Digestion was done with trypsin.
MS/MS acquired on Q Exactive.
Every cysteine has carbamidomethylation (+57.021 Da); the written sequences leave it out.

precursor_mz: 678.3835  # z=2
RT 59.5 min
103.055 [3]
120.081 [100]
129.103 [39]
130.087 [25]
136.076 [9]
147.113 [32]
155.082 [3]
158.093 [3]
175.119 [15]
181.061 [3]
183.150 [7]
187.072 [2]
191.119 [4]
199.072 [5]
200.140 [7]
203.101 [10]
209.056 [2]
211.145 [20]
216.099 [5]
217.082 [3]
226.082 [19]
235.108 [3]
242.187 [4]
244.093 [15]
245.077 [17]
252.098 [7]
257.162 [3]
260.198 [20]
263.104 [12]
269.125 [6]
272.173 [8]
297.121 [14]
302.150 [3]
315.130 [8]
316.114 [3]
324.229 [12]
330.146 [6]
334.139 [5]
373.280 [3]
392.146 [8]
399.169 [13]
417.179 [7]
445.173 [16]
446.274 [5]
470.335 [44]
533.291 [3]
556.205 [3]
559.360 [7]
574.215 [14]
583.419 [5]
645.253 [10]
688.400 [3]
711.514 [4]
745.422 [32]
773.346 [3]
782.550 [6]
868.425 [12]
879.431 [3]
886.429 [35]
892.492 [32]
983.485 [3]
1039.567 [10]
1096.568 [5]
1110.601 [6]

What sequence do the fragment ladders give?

Precursor neutral mass is 1354.752 Da (m/z 678.3835, charge state 2+).

Here is the y series, read from the C-terminus and starting from water plus a proton (19.018):
y1 147.113: +128.095 = K
y2 260.198: +113.085 = L/I
y3 373.280: +113.082 = L/I
y4 470.335: +97.055 = P
y5 583.419: +113.084 = L/I
y6 711.514: +128.095 = K
y7 782.550: +71.036 = A
Last y ion to MH+: 573.21 = an unread stretch

b ions, from the N-terminus, starting at a proton (1.007):
b(n) 330.146: +329.139 = an unread stretch
b(n) 445.173: +115.027 = D
b(n) 574.215: +129.042 = E
b(n) 645.253: +71.038 = A
b(n) 773.346: +128.093 = K
b(n) 886.429: +113.083 = L/I
b(n) 983.485: +97.056 = P
b(n) 1096.568: +113.083 = L/I
Step from the last b ion to MH+ less water: 241.18 = possibly K + L/I

So far the sequence reads <329.139>DEAKLPLLK, with masses in place of the unread parts. Leu and Ile weigh the same, so both are written L.

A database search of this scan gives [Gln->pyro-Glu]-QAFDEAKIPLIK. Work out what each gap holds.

[Gln->pyro-Glu]-QAF weighs 329.138, for the gap of 329.139.
The peptide's calculated mass is 1354.750 Da.

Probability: 0.99
Ion assignments:
imm F: 120.081
y4: 470.335
y1-18: 129.103
b8: 886.429
y1: 147.113
y1-17: 130.087
internal IP: 211.145
y2: 260.198
internal DE: 245.077
b4: 445.173
b5: 574.215
internal FD: 263.104
internal IPL: 324.229
b8-18: 868.425
b6: 645.253
internal FDE: 392.146
internal AK: 200.140
a4: 417.179
internal IP-28: 183.150
y7: 782.550
b3: 330.146
y5: 583.419
b10: 1096.568
internal AFD: 334.139
y6: 711.514
y2-18: 242.187
internal DEA: 316.114
b7: 773.346
y3: 373.280
internal FD-28: 235.108
internal DE-28: 217.082
a2: 155.082
b9: 983.485
b5-18: 556.205
a3: 302.150
Another precursor seems to contribute: ENAFFGEITAVR [z=2] - y1 175.119, b2 244.093, b3 315.130, y4 446.274, y5 559.360, y6 688.400, y7 745.422, y8 892.492, y10 1110.601